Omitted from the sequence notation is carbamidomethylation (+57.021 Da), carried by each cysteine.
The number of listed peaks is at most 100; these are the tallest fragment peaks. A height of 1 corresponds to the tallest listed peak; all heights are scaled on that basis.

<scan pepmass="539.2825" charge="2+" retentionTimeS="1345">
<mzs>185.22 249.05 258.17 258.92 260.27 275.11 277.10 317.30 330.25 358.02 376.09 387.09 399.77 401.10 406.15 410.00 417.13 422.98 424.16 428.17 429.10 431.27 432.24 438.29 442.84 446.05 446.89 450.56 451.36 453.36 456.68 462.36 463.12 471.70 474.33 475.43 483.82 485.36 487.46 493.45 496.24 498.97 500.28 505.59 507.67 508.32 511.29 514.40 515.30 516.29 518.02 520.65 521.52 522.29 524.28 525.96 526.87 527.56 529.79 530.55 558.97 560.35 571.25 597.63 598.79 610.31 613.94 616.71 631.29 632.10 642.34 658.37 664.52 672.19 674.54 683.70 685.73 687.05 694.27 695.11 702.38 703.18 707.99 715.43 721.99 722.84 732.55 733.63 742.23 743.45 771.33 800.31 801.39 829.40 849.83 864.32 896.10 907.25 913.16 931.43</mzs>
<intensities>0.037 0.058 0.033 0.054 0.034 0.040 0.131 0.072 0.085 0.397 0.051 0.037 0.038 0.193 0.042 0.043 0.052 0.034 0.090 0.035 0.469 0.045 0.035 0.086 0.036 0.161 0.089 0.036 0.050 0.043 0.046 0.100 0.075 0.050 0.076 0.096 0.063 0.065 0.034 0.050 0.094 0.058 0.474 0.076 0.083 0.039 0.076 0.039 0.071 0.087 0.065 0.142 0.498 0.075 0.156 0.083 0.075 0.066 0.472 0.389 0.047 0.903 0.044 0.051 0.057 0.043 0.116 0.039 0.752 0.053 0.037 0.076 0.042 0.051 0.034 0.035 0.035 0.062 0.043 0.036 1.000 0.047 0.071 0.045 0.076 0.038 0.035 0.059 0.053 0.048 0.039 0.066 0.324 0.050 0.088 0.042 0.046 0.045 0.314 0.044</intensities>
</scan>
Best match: EFVAANEGLK
Confidence in the match: secure
Other possibilities: -
Modifications: none; Elemental formula: C48H76N12O16; Calculated mass: 1076.5502 Da; Precursor mass error: +0.2 ppm; Bonds covered: 4 of 9; Measured neutral mass: 1076.550 Da
Peak assignments:
m/z 249.05: a2
m/z 277.10: b2
m/z 376.09: b3
m/z 401.10: y8^2+
m/z 428.17: y4-H2O
m/z 500.28: b5-H2O
m/z 560.35: y5
m/z 631.29: y6
m/z 632.10: y6 13C
m/z 702.38: y7
m/z 703.18: y7 13C
m/z 800.31: b8-H2O
m/z 801.39: y8

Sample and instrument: The study covers Acetobacterium wieringae and Anaerotignum neopropionicum DSM 3847. Recorded for this sample: strain: Acetobacterium wieringae strain JM + Anaerotignum neopropionicum DSM 3847; material: cell pellet; treatment: carbon monoxide with 20 mM acetate; medium: basal medium with 1 mM formate, 0.1 g/L yeast extract, 20 mM acetate, CO/N2/CO2 (50:30:20) headspace; time: day 15; extract: SDS lysate, in-gel trypsin digest; fraction: gel slice 3. The protease used was trypsin. Instrument used: LTQ Orbitrap. Fragmentation used: CID. The fragment scans are low resolution (about ±0.5 m/z).